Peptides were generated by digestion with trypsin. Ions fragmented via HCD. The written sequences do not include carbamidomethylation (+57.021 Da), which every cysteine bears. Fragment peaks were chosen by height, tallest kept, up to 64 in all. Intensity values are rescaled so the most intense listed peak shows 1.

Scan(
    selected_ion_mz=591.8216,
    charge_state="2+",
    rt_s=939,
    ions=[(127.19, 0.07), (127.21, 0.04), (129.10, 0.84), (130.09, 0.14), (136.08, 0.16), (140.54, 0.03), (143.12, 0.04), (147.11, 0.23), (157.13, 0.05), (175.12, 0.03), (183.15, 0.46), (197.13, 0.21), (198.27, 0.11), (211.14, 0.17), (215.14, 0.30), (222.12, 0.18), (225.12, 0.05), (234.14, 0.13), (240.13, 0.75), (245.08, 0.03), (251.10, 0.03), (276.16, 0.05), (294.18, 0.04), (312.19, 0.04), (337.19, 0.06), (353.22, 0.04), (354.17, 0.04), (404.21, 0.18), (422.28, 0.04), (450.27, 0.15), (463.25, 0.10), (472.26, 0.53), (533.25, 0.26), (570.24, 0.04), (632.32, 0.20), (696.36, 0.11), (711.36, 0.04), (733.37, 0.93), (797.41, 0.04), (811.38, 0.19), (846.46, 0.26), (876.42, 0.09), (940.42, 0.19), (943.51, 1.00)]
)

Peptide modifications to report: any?
Yes, it has cyclisation to pyroglutamate on the N-terminus.

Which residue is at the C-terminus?
Lysine (K)

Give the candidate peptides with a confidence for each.
[Gln->pyro-Glu]-QKPITVEGAEK
Posterior probability: 0.99

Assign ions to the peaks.
y1-H2O: 129.10
y1-NH3: 130.09
y1: 147.11
int PI-CO: 183.15
int IT-H2O: 197.13
int PI: 211.14
int IT: 215.14
b2-H2O: 222.12
b2: 240.13
y2: 276.16
int PIT-H2O: 294.18
int PIT: 312.19
b3: 337.19
y4: 404.21
a4: 422.28
b4: 450.27
y9-H2O^2: 463.25
y9^2: 472.26
y5: 533.25
y6: 632.32
y7: 733.37
y8: 846.46
y9: 943.51

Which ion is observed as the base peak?
At m/z 943.51: y9, corresponding to the last 9 residues (PITVEGAEK), charge 1+.

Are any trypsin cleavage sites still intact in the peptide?
Missed sites: 0.